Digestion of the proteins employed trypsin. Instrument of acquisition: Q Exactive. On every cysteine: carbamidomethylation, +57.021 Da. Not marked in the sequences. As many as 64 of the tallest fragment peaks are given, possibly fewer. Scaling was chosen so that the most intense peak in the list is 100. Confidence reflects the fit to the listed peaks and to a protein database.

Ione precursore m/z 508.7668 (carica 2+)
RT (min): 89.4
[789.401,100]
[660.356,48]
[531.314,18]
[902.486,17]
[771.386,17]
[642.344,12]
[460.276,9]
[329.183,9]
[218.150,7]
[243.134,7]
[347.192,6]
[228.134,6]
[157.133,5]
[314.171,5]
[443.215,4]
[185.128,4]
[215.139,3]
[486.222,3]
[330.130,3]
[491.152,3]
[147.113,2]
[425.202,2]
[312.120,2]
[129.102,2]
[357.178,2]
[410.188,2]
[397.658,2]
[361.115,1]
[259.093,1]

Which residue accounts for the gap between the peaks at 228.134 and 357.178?
Here the gap is 129.044, a match for glutamate (E) with its residue mass of 129.043.

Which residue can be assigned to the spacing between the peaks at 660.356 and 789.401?
The step is 129.045; glutamate (E) has residue mass 129.043 and matches it.

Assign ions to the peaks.
y1 +K	147.113
y2 +A	218.150
y3 +E	347.192
y4 +L	460.276
y5 +A	531.314
y6 +E	660.356
y7 +E	789.401
y8 +L	902.486
b2 +[Carbamyl]-AL	228.134
b3 +E	357.178
b4 +E	486.222
y1-H2O	129.102
y6-H2O	642.344
y7-H2O	771.386
a3	329.183
int(AL-CO)	157.133
int(AL)	185.128
int(LE-CO)	215.139
int(LE)	243.134
int(EE)	259.093
int(EEA-H2O)	312.120
int(EAL)	314.171
int(EEA)	330.130
int(LEEA)	443.215

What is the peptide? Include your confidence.
[Carbamyl]-ALEEALEAK 0.85; else none of these 0.15

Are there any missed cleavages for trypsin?
No.

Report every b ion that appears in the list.
b2, b3 and b4.

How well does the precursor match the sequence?
The computed m/z is 508.7666; the error is therefore +0.4 ppm.